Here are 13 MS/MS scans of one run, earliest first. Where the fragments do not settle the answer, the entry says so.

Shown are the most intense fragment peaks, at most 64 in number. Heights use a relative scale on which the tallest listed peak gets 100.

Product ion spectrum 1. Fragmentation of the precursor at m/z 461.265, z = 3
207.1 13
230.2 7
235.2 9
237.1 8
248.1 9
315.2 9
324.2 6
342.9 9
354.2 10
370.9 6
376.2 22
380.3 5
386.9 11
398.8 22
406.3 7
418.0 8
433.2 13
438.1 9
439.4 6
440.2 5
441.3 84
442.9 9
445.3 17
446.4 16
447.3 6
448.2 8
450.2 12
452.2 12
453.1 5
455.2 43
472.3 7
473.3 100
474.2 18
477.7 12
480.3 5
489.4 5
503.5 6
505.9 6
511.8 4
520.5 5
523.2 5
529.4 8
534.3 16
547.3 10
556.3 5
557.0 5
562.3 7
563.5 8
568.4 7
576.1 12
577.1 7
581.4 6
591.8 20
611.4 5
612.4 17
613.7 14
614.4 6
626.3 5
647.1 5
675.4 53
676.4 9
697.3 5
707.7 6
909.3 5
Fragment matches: 354.2 (y4++) | 376.2 (y1) | 386.9 (b4++) | 473.3 (y2) | 474.2 (y2 13C) | 576.1 (b2) | 675.4 (b3) | 676.4 (b3 13C) | 909.3 (b5)
Possible sequences:
1. [TMT6plex]-WC[Carbamidomethyl]VPHPK[TMT6plex] - 80%

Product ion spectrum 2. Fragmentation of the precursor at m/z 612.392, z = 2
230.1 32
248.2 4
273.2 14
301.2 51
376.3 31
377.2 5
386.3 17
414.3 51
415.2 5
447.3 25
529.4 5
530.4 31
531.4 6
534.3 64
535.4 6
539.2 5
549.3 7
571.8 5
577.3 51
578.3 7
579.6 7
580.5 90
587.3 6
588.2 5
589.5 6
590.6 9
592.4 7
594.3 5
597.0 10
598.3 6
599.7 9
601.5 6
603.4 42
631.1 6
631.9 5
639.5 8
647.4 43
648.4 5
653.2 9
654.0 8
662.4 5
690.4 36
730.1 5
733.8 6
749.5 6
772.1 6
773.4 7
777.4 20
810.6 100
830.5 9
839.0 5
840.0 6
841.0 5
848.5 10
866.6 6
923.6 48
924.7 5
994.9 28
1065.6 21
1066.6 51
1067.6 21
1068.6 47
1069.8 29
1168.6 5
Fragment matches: 273.2 (a1) | 301.2 (b1) | 376.3 (y1) | 377.2 (y1 13C) | 386.3 (a2) | 414.3 (b2) | 415.2 (b2 13C) | 447.3 (y2) | 534.3 (y3) | 535.4 (y3 13C) | 549.3 (a3) | 577.3 (b3) | 578.3 (b3 13C) | 603.4 (prec-H2O++) | 647.4 (y4) | 648.4 (y4 13C) | 662.4 (a4) | 690.4 (b4) | 749.5 (a5) | 777.4 (b5) | 810.6 (y5) | 830.5 (b6-H2O) | 848.5 (b6) | 923.6 (y6) | 924.7 (y6 13C)
Possible sequences:
1. [TMT6plex]-AIYLSAK[TMT6plex] - 99%
Protein's organism: Homo sapiens

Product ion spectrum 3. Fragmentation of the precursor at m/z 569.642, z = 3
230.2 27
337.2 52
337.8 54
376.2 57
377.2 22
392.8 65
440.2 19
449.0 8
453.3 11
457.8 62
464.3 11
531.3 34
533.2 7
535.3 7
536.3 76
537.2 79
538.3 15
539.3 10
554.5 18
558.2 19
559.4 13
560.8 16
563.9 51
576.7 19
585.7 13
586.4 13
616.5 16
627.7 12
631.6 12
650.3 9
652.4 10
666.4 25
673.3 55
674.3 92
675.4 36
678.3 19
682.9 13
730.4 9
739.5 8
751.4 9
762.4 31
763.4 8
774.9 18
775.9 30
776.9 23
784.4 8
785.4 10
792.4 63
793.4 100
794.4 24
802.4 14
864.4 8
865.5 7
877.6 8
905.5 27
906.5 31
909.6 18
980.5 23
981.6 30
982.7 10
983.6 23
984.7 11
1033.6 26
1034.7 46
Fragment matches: 337.2 (y3++) | 376.2 (y1) | 392.8 (y7+++) | 453.3 (b6++) | 531.3 (b3) | 536.3 (y2) | 563.9 (prec-H2O+++) | 586.4 (b8++) | 666.4 (b9++) | 673.3 (y3) | 678.3 (b4) | 682.9 (y9++) | 784.4 (y4-H2O) | 792.4 (b5) | 802.4 (y4) | 905.5 (b6)
Possible sequences:
1. [TMT6plex]-LGMFNIQ[Deamidated]HC[Carbamidomethyl]K[TMT6plex] - 60%
2. [TMT6plex]-LGMFN[Deamidated]IQHC[Carbamidomethyl]K[TMT6plex] - 35%
Protein's organism: Homo sapiens

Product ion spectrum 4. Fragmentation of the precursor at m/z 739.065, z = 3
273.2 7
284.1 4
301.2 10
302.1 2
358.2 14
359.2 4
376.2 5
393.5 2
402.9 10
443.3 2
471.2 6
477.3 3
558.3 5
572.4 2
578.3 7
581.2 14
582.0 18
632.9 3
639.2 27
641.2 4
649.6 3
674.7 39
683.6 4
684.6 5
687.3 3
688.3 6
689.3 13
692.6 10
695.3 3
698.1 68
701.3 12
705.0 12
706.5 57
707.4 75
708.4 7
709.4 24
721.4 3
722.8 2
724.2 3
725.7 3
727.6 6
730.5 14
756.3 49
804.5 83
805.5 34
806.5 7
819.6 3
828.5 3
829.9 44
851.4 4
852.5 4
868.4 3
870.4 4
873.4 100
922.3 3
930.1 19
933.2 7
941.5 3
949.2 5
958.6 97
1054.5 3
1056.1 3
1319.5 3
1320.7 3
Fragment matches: 273.2 (a2) | 284.1 (b2-NH3) | 301.2 (b2) | 358.2 (b3) | 359.2 (b3 13C) | 376.2 (y1) | 402.9 (y5++) | 471.2 (b4) | 477.3 (y2) | 558.3 (b5) | 578.3 (y3) | 581.2 (y6++) | 639.2 (y7++ or y13+++) | 674.7 (y8++) | 687.3 (b6-H2O) | 688.3 (b6-NH3) | 689.3 (y4-H2O) | 701.3 (y14+++) | 706.5 (b10++) | 707.4 (y4) | 708.4 (y4 13C) | 756.3 (y9++) | 804.5 (y5) | 805.5 (y5 13C) | 819.6 (b12++) | 829.9 (y10++) | 851.4 (b7-NH3) | 868.4 (b7) | 873.4 (y11++) | 1054.5 (b9)
Possible sequences:
1. NWGLSFYADK[TMT6plex]PETTK[TMT6plex] - 99%
Protein's organism: Homo sapiens

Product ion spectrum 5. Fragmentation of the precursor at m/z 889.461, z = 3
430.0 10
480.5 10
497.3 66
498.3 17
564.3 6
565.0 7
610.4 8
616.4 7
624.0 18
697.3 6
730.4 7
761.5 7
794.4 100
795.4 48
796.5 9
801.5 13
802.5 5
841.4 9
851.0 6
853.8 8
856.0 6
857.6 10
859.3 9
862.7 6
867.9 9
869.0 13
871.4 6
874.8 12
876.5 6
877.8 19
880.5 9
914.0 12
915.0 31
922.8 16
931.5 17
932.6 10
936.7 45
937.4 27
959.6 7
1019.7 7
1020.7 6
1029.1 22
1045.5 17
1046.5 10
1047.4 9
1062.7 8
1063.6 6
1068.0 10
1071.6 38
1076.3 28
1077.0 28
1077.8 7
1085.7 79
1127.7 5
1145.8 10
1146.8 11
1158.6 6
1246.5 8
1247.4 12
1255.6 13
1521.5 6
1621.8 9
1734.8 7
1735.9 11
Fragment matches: 480.5 (b7++) | 497.3 (y4) | 498.3 (y4 13C) | 610.4 (y5) | 616.4 (b3) | 624.0 (b10++) | 697.3 (y6) | 730.4 (b4) | 794.4 (y7) | 795.4 (y7 13C) | 801.5 (b5 or y14-H2O++) | 841.4 (b6-NH3) | 853.8 (y15++) | 867.9 (b14++) | 931.5 (y8) | 932.6 (y8 13C) | 936.7 (b15++) | 959.6 (b7) | 1019.7 (b17-H2O++) | 1045.5 (y9) | 1076.3 (b18-H2O++) | 1127.7 (b9-H2O) | 1158.6 (y10) | 1246.5 (b10 or b21++) | 1734.8 (b14)
Possible sequences:
1. [TMT6plex]-SLWNAGTSVTC[Carbamidomethyl]TLNHPSLPPQR selected as M+1 - 95%

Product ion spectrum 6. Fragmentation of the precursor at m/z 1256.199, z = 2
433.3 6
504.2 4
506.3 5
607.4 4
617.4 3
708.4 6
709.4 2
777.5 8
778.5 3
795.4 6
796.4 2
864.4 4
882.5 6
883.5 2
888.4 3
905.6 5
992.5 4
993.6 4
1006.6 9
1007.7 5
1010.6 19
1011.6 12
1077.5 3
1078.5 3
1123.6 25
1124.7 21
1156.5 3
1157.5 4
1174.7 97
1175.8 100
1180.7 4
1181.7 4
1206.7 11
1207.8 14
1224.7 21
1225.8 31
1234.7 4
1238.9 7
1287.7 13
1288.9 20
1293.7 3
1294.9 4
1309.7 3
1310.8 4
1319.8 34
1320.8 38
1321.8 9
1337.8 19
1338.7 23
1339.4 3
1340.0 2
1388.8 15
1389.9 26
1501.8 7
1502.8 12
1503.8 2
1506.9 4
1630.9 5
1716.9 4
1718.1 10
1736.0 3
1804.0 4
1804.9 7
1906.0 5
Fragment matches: 433.3 (y2) | 504.2 (y3) | 506.3 (b2) | 607.4 (b3) | 617.4 (y4) | 708.4 (b4) | 709.4 (b4 13C) | 795.4 (b5) | 796.4 (b5 13C) | 864.4 (b6-H2O) | 882.5 (b6) | 883.5 (b6 13C) | 888.4 (y6-NH3) | 905.6 (y6) | 992.5 (b7-H2O) | 1006.6 (y7) | 1007.7 (y7 13C) | 1010.6 (b7) | 1011.6 (b7 13C) | 1077.5 (y8) | 1123.6 (b8) | 1124.7 (b8 13C) | 1156.5 (y9-H2O) | 1174.7 (y9) | 1206.7 (b9-H2O) | 1224.7 (b9) | 1287.7 (y10) | 1309.7 (a10) | 1319.8 (b10-H2O) | 1320.8 (b10-NH3) | 1321.8 (b10-NH3 13C) | 1337.8 (b10) | 1388.8 (y11) | 1501.8 (y12) | 1718.1 (b14-NH3) | 1804.0 (y15)
Possible sequences:
1. [TMT6plex]-LYTTSSQLTLPATQC[Carbamidomethyl]LAGK[TMT6plex] - 99%
Protein's organism: Homo sapiens

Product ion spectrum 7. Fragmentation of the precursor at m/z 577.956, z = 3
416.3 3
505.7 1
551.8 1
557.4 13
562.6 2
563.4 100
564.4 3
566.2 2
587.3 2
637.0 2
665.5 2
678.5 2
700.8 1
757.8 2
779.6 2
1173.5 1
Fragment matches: 1173.5 (b7)
Possible sequences:
1. [TMT6plex]-MYLGYEYVTAIR plus an aluminium ion in place of three protons (+23.958 Da), site not determined - 40%

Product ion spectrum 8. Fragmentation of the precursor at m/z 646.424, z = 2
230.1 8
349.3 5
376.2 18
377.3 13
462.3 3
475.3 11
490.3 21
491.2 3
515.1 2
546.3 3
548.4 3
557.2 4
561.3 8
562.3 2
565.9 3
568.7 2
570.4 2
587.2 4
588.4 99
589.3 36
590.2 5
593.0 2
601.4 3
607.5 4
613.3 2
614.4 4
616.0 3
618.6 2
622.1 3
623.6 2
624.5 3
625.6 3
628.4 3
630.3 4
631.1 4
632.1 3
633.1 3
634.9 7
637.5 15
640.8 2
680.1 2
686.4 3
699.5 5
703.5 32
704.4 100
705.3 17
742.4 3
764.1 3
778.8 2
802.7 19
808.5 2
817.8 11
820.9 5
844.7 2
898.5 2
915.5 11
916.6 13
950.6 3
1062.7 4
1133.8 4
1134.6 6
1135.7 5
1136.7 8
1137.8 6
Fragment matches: 349.3 (a1) | 376.2 (y1) | 377.3 (b1) | 462.3 (a2) | 475.3 (y2) | 490.3 (b2) | 491.2 (b2 13C) | 561.3 (a3) | 570.4 (y3-H2O) | 588.4 (y3) | 637.5 (prec-H2O++) | 703.5 (y4) | 704.4 (b4) | 705.3 (b4 13C) | 915.5 (y6) | 916.6 (b6)
Possible sequences:
1. [TMT6plex]-FLVN[Deamidated]LVK[TMT6plex] - 99%
Protein's organism: Homo sapiens

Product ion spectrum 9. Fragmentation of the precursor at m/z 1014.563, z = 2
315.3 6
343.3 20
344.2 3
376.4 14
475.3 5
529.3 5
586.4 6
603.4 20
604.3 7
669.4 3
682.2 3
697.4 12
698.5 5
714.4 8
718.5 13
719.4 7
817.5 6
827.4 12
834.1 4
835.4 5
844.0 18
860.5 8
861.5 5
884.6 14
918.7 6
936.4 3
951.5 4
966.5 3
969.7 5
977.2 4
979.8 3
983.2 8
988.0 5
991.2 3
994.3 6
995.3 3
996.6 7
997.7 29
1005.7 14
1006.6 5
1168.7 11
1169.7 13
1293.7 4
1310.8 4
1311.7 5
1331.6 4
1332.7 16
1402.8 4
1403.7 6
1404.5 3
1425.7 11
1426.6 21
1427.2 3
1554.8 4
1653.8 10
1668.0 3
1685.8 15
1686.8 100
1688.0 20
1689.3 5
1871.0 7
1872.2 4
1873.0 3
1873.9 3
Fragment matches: 315.3 (a1) | 343.3 (b1) | 376.4 (y1) | 475.3 (y2) | 586.4 (y3-NH3) | 603.4 (y3) | 604.3 (y3 13C) | 669.4 (a4) | 697.4 (b4) | 698.5 (b4 13C) | 718.5 (y4) | 719.4 (y4 13C) | 817.5 (y5) | 860.5 (b5) | 861.5 (b5 13C) | 918.7 (y6) | 1168.7 (y8) | 1310.8 (b9) | 1331.6 (y9) | 1402.8 (y10) | 1425.7 (b10) | 1668.0 (y12-H2O) | 1685.8 (y12)
Possible sequences:
1. [TMT6plex]-IPWAYYSTVDQVK[TMT6plex] - 99%
Protein's organism: Homo sapiens

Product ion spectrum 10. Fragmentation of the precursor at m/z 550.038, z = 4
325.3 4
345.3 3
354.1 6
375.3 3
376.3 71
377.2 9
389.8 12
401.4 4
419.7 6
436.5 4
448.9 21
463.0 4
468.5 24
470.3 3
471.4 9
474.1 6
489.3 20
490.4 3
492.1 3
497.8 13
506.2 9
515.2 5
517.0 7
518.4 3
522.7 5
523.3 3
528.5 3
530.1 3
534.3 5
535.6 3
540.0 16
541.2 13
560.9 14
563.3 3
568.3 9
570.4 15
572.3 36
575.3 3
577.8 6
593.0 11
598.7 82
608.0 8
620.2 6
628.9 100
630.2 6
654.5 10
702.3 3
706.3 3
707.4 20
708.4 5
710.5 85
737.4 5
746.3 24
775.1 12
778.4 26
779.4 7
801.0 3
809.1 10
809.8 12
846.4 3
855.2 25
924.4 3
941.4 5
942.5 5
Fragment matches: no ion series assigned
Possible sequences: unknown

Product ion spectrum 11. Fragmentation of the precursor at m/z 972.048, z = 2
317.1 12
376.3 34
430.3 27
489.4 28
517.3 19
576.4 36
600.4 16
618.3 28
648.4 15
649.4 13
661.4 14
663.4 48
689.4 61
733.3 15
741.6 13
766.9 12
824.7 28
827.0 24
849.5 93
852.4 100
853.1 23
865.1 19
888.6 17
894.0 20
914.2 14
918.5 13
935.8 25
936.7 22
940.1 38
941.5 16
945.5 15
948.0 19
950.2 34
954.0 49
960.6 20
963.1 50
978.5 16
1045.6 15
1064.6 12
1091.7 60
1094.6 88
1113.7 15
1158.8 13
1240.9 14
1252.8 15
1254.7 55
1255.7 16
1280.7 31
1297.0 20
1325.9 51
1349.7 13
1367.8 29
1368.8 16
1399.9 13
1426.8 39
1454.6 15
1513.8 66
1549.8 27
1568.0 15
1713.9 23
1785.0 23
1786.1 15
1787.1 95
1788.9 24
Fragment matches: 317.1 (b1) | 376.3 (y1) | 430.3 (b2) | 489.4 (y2 or a3) | 517.3 (b3) | 576.4 (y3) | 600.4 (b4-H2O) | 618.3 (b4) | 661.4 (a5) | 663.4 (y4) | 689.4 (b5) | 849.5 (y5) | 852.4 (b6) | 960.6 (y6-H2O) | 963.1 (prec-H2O++) | 978.5 (y6) | 1091.7 (y7) | 1094.6 (b8) | 1254.7 (y8) | 1255.7 (y8 13C) | 1280.7 (b9) | 1325.9 (y9) | 1349.7 (b10-H2O) | 1367.8 (b10) | 1368.8 (b10 13C) | 1426.8 (y10) | 1454.6 (b11) | 1513.8 (y11) | 1549.8 (b12-H2O)
Possible sequences:
1. [TMT6plex]-SISTAYLQ[Deamidated]WSSLK[TMT6plex] - 99%

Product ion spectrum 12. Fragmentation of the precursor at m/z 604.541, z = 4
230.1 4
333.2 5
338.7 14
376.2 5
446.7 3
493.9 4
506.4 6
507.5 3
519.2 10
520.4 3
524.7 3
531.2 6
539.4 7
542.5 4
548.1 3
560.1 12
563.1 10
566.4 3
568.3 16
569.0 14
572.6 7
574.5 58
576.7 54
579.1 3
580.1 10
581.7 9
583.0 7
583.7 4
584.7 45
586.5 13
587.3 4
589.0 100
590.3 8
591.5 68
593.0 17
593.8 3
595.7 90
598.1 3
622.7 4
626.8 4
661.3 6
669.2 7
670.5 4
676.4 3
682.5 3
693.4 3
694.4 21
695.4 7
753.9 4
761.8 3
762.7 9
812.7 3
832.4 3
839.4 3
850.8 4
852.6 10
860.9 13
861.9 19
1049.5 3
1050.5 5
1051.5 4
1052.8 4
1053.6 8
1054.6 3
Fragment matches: 333.2 (y3) | 506.4 (b2) | 519.2 (y4) | 520.4 (y4 13C) | 581.7 (y10-NH3++ or y10-H2O++) | 590.3 (y10++) | 693.4 (y6) | 694.4 (b4) | 695.4 (b4 13C) | 762.7 (y13++) | 832.4 (y7) | 852.6 (y15-H2O++) | 861.9 (b13++ or y15++)
Possible sequences:
1. [TMT6plex]-IYTSPTWSAFVTDSSWSAR and an aluminium ion in place of three protons (+23.958 Da), position not fixed by the fragments - 90%
Protein's organism: Homo sapiens

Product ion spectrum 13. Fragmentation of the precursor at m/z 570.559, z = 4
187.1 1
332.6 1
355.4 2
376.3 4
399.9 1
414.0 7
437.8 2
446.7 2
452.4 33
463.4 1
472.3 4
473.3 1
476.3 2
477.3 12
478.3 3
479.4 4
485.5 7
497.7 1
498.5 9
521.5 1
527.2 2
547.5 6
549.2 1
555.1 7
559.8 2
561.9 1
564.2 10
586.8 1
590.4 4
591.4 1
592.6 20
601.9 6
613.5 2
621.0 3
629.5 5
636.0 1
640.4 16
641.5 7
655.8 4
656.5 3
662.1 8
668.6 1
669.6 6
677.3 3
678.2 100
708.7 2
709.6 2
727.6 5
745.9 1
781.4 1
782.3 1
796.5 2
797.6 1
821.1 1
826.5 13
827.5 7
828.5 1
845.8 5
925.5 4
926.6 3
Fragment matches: no ion series assigned
Possible sequences: no peptide assigned

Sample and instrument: Material from Homo sapiens was analysed. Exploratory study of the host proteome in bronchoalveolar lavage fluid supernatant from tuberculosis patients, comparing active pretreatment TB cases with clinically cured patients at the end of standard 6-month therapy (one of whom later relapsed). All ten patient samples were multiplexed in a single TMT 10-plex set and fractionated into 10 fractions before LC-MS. Sample conditions: material: bronchoalveolar lavage fluid supernatant; mixed groups: active TB pretreatment and end of treatment in one TMT set; extract: albumin and IgG depleted, C18 StageTip fractionated peptides; fraction: fraction 8. Proteolytic enzyme: trypsin. The instrument was Orbitrap Fusion Lumos, and the fragmentation method was CID. Fragment tolerance: 0.5 m/z.